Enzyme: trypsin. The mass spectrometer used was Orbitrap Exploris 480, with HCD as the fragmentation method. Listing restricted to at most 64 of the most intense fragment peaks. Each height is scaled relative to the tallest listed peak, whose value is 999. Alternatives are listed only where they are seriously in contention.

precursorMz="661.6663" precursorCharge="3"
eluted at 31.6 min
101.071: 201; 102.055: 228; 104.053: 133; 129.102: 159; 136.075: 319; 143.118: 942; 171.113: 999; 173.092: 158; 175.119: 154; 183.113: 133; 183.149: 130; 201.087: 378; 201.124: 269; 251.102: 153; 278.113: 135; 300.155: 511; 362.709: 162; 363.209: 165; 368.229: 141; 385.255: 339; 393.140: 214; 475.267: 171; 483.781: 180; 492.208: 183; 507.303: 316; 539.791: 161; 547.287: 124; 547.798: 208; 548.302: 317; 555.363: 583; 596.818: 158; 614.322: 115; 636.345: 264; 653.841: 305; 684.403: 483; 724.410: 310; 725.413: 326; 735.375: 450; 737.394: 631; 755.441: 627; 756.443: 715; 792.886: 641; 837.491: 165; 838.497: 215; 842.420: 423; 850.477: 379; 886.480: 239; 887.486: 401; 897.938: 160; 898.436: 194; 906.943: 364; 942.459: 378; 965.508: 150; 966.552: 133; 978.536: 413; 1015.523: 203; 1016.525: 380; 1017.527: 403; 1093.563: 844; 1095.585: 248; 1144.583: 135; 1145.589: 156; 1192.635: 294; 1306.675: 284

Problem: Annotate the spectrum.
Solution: 507.303: y4; 636.345: y5; 737.394: y6; 850.477: y7; 978.536: y8; 1093.563: y9; 547.287: y9²⁺; 1192.635: y10; 596.818: y10²⁺; 1306.675: y11; 653.841: y11²⁺; 735.375: y12²⁺; 792.886: y13²⁺; 842.420: y14²⁺; 906.943: y15²⁺; 942.459: y16²⁺; 171.113: b2; 300.155: b3; 129.102: y1-H2O; 897.938: y15-H2O²⁺; 898.436: y15-NH3²⁺; 143.118: a2; 173.092: internal AE-CO; 201.087: internal AE; 278.113: internal YN; 393.140: internal DYN; 492.208: internal VDYN; 101.071: imm(Q); 102.055: imm(E); 136.075: imm(Y)

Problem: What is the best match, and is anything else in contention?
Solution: VAEVDYNVDQLTEGFRK (99%)
Looks chimeric with: KRPLNDLQEMAEGLPIR/3 at m/z 660.69, with 175.119: y1; 385.255: y3; 555.363: y5; 684.403: y6; 724.410: b6; 755.441: y7; 837.491: b7; 886.480: y8; 1015.523: y9